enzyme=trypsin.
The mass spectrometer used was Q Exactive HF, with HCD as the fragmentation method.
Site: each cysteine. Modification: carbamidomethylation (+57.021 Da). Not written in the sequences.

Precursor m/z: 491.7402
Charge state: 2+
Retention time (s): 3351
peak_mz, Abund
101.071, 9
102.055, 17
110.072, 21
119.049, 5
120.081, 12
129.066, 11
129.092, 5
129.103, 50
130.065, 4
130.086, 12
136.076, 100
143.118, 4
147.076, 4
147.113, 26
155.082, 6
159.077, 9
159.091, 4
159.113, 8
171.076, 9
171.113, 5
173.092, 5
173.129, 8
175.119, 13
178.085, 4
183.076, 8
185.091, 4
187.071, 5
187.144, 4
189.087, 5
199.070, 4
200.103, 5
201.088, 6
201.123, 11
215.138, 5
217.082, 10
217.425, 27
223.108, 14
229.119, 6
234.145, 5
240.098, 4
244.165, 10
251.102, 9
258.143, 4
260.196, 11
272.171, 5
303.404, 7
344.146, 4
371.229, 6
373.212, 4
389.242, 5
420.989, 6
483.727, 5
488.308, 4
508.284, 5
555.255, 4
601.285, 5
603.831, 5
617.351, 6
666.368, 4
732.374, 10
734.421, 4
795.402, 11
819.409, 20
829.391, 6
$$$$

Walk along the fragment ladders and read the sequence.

Precursor record: m/z 491.7402 | charge 2+ | neutral mass 981.466 Da.

y-ion series, C-terminus onward, starting at 19.018 (water plus a proton):
y1 147.113: +128.095 = K
y2 260.196: +113.083 = L/I
y3 389.242: +129.046 = E
y4 488.308: +99.066 = V
y5 617.351: +129.043 = E
y6 732.374: +115.023 = D
y7 819.409: +87.035 = S
From: last y ion; to: whole peptide (MH+); difference: 163.06 = Y

The matched peptide is YSDEVELK, calculated mass 981.465 Da. The ladders do not distinguish L from I.

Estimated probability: 0.99
Peak labels: 102.055 [imm. E], 129.103 [y1-H2O], 130.086 [y1-NH3], 136.076 [imm. Y], 147.113 [y1], 223.108 [a2], 251.102 [b2], 260.196 [y2], 344.146 [internal-DEV], 371.229 [y3-H2O], 389.242 [y3], 488.308 [y4], 617.351 [y5], 732.374 [y6], 819.409 [y7]